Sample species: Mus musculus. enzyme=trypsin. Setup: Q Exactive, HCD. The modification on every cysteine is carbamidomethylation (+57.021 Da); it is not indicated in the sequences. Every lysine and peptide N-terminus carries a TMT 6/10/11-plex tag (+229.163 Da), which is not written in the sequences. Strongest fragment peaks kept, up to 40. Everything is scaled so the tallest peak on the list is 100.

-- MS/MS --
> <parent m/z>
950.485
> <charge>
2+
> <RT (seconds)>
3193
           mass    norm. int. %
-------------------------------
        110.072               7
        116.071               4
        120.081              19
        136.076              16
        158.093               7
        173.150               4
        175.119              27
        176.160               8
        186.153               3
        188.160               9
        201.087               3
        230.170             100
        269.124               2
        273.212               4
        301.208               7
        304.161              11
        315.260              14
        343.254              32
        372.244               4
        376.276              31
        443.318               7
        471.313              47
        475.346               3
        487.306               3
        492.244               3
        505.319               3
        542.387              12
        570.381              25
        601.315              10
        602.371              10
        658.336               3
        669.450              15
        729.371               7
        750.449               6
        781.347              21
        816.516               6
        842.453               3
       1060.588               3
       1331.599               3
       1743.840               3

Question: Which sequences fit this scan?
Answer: LQVVFTSDFSNEER
How sure: confident

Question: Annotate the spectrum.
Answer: 120.081 (imm. F), 158.093 (y1-NH3), 175.119 (y1), 230.170 (tag ion), 304.161 (y2), 315.260 (a1), 343.254 (b1), 443.318 (a2), 471.313 (b2), 542.387 (a3), 570.381 (b3), 669.450 (b4), 781.347 (y6), 816.516 (b5)

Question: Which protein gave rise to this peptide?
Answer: Complement C1s-1 subcomponent (C1s1, Q8CG14), residues 106 to 119.

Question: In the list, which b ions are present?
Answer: b1, b2, b3, b4 and b5.

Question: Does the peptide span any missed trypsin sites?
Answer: Count: 0.

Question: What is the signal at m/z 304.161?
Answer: At m/z 304.161: y2, corresponding to the last 2 residues (ER), charge 1+.